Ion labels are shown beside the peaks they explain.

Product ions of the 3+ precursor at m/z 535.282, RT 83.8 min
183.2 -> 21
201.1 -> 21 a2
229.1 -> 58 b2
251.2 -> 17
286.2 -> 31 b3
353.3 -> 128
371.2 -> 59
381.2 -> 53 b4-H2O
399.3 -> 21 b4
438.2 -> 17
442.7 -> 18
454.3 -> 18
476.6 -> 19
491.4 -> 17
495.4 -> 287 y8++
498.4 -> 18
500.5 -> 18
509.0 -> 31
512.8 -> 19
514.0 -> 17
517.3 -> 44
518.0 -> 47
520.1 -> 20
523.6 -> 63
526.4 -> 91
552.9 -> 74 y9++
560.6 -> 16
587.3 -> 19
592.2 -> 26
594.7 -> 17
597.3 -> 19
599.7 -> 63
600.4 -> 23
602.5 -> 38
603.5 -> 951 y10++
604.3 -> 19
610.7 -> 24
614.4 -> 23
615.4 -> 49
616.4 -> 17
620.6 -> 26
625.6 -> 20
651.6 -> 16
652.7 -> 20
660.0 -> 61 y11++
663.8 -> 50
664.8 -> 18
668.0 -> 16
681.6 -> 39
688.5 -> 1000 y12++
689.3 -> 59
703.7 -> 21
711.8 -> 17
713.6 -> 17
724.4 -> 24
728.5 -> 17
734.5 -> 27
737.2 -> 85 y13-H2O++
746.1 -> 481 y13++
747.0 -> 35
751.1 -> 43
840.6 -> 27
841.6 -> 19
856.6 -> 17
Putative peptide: IDGITDLRDETSLR (confidence 0.99)
Modified residues: none
Molecular formula: C66H114N20O26
Calculated monoisotopic mass: 1602.8213 Da
Intensity explained: 67%
Backbone bonds with an ion: 6 of 13
Observed mass: 1602.824 Da

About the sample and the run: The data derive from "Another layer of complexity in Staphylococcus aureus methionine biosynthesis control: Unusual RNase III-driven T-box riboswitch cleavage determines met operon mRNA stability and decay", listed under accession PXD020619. In terms of species, the sample is from Staphylococcus aureus subsp. aureus str. Newman. Peptides were generated by digestion with trypsin. Ion dissociation was performed by CID. Fragments were measured at unit resolution, so match them within 0.5 m/z.